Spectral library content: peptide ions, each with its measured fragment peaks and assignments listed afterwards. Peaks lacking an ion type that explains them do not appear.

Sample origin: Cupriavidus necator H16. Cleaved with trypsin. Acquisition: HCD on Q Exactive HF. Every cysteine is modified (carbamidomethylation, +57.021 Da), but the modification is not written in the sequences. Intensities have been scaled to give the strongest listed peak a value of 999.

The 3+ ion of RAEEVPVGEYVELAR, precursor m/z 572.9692
136.076|828 "immonium Y"
169.134|215 "internal VP-CO"
175.119|337 "y1"
187.072|144 "internal GE"
197.129|134 "internal VP"
341.680|134 "b6^2"
359.240|151 "y3"
486.231|365 "b4"
488.283|385 "y4"
585.300|999 "b5"
587.352|350 "y5"
750.416|310 "y6"
781.421|132 "b7"
838.443|169 "b8"
936.480|599 "y8"
967.486|305 "b9"
Certainty: firm

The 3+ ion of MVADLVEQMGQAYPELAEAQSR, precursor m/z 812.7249
175.119|78 "y1"
199.108|76 "internal PE-CO"
203.122|113 "a2"
227.103|144 "internal PE"
231.117|70 "b2"
340.187|70 "internal PEL"
461.247|88 "y4"
500.757|185 "y9^2"
530.269|66 "b5"
590.290|99 "y5"
629.334|70 "b6"
661.327|173 "y6"
774.412|159 "y7"
886.436|106 "b8"
903.456|99 "y8"
1000.507|999 "y9"
1017.477|68 "b9"
1163.572|115 "y10"
1234.610|63 "y11"
1273.594|102 "b12"
Certainty: firm

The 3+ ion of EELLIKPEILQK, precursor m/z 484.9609
102.055|109 "a1"
129.102|999 "y1-H2O"
130.086|67 "y1-NH3"
147.113|134 "y1"
199.181|284 "internal LL-CO"
227.176|159 "internal LL"
231.098|169 "a2"
241.082|162 "b2-H2O"
242.186|164 "internal IK"
258.145|61 "y2-NH3"
259.093|133 "b2"
275.172|70 "y2"
340.187|53 "internal PEI"
354.166|196 "b3-H2O"
364.221|115 "y6^2"
388.255|75 "y3"
419.756|83 "y7-NH3^2"
428.269|454 "y7^2"
467.250|70 "b4-H2O"
501.341|58 "y4"
541.353|234 "y9^2"
597.895|172 "y10^2"
727.435|892 "y6"
855.530|131 "y7"
968.613|55 "y8"
Certainty: firm

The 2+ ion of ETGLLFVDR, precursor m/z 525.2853
84.045|53 "immonium E-H2O"
86.097|999 "immonium L/I"
102.055|89 "a1"
120.081|240 "immonium F"
143.118|122 "internal GL-CO"
171.113|43 "internal GL"
175.119|318 "y1"
203.103|155 "a2"
213.087|119 "b2-H2O"
231.098|79 "b2"
261.160|35 "internal LF"
270.109|81 "b3-H2O"
272.160|43 "internal TGL"
273.120|43 "y2-NH3"
288.119|109 "b3"
290.146|123 "y2"
383.193|248 "b4-H2O"
389.214|323 "y3"
496.276|89 "b5-H2O"
519.257|34 "y4-NH3"
536.283|958 "y4"
649.367|788 "y5"
762.451|70 "y6"
819.473|364 "y7"
Certainty: firm